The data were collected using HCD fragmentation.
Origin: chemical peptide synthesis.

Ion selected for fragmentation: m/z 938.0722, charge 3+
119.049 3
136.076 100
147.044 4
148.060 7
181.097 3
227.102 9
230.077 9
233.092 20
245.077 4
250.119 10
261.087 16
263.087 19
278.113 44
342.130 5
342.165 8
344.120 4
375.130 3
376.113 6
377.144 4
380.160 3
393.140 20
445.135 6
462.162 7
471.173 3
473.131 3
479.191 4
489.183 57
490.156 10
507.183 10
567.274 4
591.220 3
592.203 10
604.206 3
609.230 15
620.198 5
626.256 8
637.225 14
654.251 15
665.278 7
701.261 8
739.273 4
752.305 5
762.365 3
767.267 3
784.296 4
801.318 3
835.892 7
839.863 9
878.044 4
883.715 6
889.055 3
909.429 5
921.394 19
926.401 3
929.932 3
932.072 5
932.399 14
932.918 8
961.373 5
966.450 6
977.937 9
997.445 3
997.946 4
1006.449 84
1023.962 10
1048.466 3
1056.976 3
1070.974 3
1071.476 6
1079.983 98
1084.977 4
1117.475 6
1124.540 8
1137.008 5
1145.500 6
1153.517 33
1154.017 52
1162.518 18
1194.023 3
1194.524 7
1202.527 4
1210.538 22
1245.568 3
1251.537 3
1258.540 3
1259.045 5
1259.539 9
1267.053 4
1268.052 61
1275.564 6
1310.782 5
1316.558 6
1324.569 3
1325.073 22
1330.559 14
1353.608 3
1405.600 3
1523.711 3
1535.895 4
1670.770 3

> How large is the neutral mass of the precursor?
The calculation (m/z − 1.00728) × 3 returns 2811.195 Da.

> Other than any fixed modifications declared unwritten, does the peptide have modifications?
Affirmative: carbamidomethylation on C10 and carbamidomethylation on C12.

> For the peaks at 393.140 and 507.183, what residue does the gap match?
It works out to 114.043, which fits asparagine (N) (residue mass 114.043).

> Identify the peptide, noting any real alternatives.
YNDNFFGLYC[Carbamidomethyl]IC[Carbamidomethyl]KRPYPDPEDE
Confidence in the match: near certain

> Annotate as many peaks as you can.
136.08 → immonium Y
148.06 → y1
227.10 → internal-PE
230.08 → internal-ND
245.08 → y2-H2O
250.12 → a2
261.09 → b2-NH3
263.09 → y2
278.11 → b2
342.13 → internal-DPE
344.12 → internal-NDN
375.13 → b3-H2O
376.11 → b3-NH3
377.14 → internal-DNF
393.14 → b3
471.17 → y4-H2O
479.19 → a4
489.18 → y4
490.16 → b4-NH3
507.18 → b4
604.21 → y5
626.26 → a5
637.23 → b5-NH3
654.25 → b5
701.26 → y6
784.30 → b6-NH3
801.32 → b6
839.86 → y13 2+
883.72 → y21 3+
921.39 → y14 2+
932.07 → precursor-H2O 3+
932.40 → precursor-NH3 3+
961.37 → y8
977.94 → y15 2+
997.45 → y16-H2O 2+
997.95 → y16-H2O 2+ isotope
1006.45 → y16 2+
1070.97 → y17-H2O 2+
1071.48 → y17-NH3 2+
1079.98 → y17 2+
1117.48 → y9
1153.52 → y18 2+
1154.02 → y18 2+ isotope
1162.52 → b18 2+
1202.53 → b19-NH3 2+
1210.54 → y19 2+
1245.57 → y10
1259.05 → y20-H2O 2+
1259.54 → y20-NH3 2+
1267.05 → b20-NH3 2+
1268.05 → y20 2+
1275.56 → b20 2+
1316.56 → y21-NH3 2+
1324.57 → b21-NH3 2+
1325.07 → y21 2+
1405.60 → y11